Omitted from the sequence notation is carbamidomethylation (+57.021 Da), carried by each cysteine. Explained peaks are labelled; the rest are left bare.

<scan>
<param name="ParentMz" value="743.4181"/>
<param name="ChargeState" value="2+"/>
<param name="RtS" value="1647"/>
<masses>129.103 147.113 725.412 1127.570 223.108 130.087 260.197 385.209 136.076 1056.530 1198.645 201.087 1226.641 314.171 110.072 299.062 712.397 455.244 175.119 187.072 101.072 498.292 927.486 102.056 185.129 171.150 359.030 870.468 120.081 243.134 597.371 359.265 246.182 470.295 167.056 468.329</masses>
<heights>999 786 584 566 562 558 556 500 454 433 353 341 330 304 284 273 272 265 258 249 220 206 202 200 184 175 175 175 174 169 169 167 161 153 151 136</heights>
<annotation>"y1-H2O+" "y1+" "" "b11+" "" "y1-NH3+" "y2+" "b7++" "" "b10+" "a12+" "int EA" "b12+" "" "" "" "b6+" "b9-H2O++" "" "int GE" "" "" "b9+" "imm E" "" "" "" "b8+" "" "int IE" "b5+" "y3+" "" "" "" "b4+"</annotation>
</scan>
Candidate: RVVIEDGTGEAVLK (confidence 0.99)
Modifications: none
Error: +1.2 ppm
Intensity explained: 63%
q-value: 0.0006
Protein's organism: Equus caballus
Order taken from the database: R1-I4

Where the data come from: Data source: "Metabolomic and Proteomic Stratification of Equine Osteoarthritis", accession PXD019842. Organism of origin: Equus caballus. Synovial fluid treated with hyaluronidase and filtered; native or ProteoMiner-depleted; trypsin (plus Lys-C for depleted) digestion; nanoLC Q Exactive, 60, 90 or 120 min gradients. Experimental condition: material: synovial fluid; extract: native (no depletion). The peptides come from proteins digested with trypsin. The data come from Q Exactive.